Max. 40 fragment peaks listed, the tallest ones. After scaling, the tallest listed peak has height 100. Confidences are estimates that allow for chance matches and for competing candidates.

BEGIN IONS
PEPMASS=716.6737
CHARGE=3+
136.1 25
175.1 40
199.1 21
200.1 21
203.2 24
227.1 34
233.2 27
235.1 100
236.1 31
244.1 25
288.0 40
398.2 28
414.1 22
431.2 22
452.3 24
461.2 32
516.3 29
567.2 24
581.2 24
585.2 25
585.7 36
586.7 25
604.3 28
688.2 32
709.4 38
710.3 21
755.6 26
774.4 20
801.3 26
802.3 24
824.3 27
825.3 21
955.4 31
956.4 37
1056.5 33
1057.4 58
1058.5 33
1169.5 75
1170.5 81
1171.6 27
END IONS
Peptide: DFNNFDLILTMDKENYR
Certainty: 0.99
Modified residues: none | Monoisotopic mass: 2146.9994 Da | Intensity explained: 38% | Protein: protein-tyrosine-phosphatase (Tery_4026, Q10XI0) | Residues: 78-94 | Taxon: Trichodesmium erythraeum | Measured neutral mass: 2146.999 Da
Fragment matches:
175.1 y1
452.3 y3
581.2 y4
709.4 y5
824.3 y6
955.4 y7
1056.5 y8
1169.5 y9
585.7 y9^2
755.6 y12^2
235.1 a2
136.1 imm. Y
710.3 y5+i

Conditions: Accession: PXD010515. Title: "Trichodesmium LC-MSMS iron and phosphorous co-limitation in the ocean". Species: Trichodesmium erythraeum IMS101. Sample conditions: strain: IMS101. The digestion used trypsin. Mass spectrometer used: Orbitrap Fusion. Fragments were measured at unit resolution, so match them within 0.5 m/z.